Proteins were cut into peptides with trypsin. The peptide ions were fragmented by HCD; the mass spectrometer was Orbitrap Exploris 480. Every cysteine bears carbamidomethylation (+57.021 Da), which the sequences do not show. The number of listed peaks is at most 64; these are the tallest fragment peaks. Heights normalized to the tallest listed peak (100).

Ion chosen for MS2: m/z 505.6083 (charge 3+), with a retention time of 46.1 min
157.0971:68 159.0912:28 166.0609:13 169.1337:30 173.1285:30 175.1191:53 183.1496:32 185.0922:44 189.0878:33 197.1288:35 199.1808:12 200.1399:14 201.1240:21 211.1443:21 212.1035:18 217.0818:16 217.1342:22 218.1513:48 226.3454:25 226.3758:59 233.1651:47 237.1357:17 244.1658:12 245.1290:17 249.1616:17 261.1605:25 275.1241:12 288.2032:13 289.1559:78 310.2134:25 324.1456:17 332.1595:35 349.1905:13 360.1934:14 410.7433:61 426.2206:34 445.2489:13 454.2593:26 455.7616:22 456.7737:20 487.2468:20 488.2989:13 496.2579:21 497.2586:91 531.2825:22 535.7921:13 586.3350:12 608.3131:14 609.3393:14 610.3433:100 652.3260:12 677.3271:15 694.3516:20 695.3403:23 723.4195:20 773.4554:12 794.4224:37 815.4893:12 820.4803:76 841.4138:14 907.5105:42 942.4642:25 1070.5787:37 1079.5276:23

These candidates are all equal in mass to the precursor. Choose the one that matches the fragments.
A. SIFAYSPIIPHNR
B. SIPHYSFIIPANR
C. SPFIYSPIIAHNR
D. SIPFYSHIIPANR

Answer: C
Matched b and y ions: 3 for A, 3 for B, 16 for C and 12 for D.

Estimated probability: 99%
Fragment assignments: 610.3433 = y5; 497.2586 = y4; 820.4803 = y7; 157.0971 = a2; 410.7433 = y7++; 175.1191 = y1; 233.1651 = FI-CO internal; 185.0922 = b2; 907.5105 = y8; 1070.5787 = y9; 332.1595 = b3; 426.2206 = y3; 183.1496 = PI-CO internal; 454.2593 = y8++; 261.1605 = FI internal; 695.3403 = b6; 217.1342 = PF-CO internal; 211.1443 = PI internal; 723.4195 = y6; 245.1290 = PF internal; 677.3271 = b6-H2O; 608.3131 = b5; 535.7921 = y9++; 445.2489 = b4